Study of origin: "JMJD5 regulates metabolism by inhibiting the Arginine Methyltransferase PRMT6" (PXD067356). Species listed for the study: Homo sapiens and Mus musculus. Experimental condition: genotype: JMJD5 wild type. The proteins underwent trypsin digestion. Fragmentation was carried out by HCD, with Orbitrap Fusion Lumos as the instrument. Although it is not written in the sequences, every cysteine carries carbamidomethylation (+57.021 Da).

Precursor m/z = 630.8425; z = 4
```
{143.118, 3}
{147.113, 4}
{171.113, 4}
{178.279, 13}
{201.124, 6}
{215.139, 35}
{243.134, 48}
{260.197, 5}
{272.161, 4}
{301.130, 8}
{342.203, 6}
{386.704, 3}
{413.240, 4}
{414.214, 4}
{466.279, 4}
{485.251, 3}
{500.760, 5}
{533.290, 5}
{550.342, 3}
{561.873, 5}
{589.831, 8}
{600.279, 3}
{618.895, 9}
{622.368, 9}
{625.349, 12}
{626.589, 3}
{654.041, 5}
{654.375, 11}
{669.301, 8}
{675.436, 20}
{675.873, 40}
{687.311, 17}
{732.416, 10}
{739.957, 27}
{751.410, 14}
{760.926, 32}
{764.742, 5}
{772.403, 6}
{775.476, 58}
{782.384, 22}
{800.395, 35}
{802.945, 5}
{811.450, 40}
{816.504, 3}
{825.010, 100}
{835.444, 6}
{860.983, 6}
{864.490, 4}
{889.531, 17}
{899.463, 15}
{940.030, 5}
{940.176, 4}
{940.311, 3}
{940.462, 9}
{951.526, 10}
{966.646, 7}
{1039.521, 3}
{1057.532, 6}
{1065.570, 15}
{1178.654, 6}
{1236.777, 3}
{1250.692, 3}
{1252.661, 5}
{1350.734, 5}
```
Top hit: YHLADSLVTGITALNSIEGVYRK
Conf.: high
Formula: C113H182N30O35 | Precursor error: +1.0 ppm | Matched intensity: 57% | Bonds covered: 19 of 22 | Protein match: Anaphase-promoting complex subunit 5 (ANAPC5, Q9UJX4) | Position in protein: 525-547 | Organism: Homo sapiens | Measured neutral mass: 2519.341 Da
Annotation: {"GI-CO internal": 143.118, "y1": 147.113, "GI internal": 171.113, "SL internal": 201.124, "IT internal": 215.139, "IE internal": 243.134, "TGI internal": 272.161, "b2": 301.130, "b3": 414.214, "y3": 466.279, "b4": 485.251, "b9²⁺": 500.760, "y9²⁺": 533.290, "y10²⁺": 589.831, "b5": 600.279, "y5": 622.368, "y11²⁺": 625.349, "precursor-NH3⁴⁺": 626.589, "b6-H2O": 669.301, "y12²⁺": 675.873, "b6": 687.311, "y13²⁺": 732.416, "y6": 751.410, "y14²⁺": 760.926, "a7": 772.403, "b7-H2O": 782.384, "b7": 800.395, "y15²⁺": 811.450, "y16²⁺": 860.983, "y7": 864.490, "b8": 899.463, "y8": 951.526, "b10-H2O": 1039.521, "b10": 1057.532, "y9": 1065.570, "y10": 1178.654, "y12": 1350.734}